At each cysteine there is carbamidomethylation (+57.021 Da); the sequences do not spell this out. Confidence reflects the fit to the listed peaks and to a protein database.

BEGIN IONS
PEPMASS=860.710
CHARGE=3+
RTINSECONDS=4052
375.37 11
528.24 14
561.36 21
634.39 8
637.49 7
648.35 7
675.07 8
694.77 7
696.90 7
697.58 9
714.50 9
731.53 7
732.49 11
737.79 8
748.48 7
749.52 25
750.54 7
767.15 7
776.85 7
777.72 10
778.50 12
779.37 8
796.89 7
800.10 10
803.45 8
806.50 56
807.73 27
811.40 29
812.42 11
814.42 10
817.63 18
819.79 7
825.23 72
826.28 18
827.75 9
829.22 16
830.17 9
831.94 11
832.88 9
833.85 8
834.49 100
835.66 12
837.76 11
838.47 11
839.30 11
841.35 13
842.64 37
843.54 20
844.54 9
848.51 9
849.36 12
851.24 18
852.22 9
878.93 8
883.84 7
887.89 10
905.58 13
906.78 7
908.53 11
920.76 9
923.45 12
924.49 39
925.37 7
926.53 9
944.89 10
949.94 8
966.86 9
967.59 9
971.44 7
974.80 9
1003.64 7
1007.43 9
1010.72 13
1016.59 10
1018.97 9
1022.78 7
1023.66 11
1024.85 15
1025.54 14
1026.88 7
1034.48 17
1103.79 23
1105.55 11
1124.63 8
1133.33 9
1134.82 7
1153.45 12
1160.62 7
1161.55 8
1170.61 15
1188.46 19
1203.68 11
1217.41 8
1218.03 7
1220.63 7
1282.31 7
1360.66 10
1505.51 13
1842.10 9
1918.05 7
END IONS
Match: VCQEMYLTYGDGEEVGGMWVEK [secure, 99%]
Share of listed intensity explained: 35% | Cleavages seen: 13 of 21 | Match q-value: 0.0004 | Species: Mus musculus | Order taken from the database: V1-M5, G10-D11, G12-E13, V20-K22
Peaks accounted for: 561.36 -> y4; 749.52 -> y6; 806.50 -> y7; 905.58 -> y8; 1034.48 -> y9; 1220.63 -> y11; 696.90 -> y13++; 778.50 -> y14++; 829.22 -> y15++; 648.35 -> b5; 811.40 -> b6; 924.49 -> b7; 1025.54 -> b8; 1188.46 -> b9; 1360.66 -> b11; 838.47 -> b14++; 887.89 -> b15++; 944.89 -> b17++; 1010.72 -> b18++; 1103.79 -> b19++; 731.53 -> y6-H2O; 1016.59 -> y9-H2O; 1023.66 -> y18-H2O++; 1007.43 -> b8-H2O; 1170.61 -> b9-H2O; 878.93 -> b15-H2O++; 1160.62 -> a9; 375.37 -> y3 or y6++; 750.54 -> y6 iso1; 812.42 -> b6 iso1; 925.37 -> b7 iso1

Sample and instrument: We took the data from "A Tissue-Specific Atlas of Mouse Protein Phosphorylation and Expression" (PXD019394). The sample is from Mus musculus. Digestion was done with trypsin. MS/MS on LTQ Orbitrap, fragmentation by CID. Fragment m/z values are accurate only to about 0.5.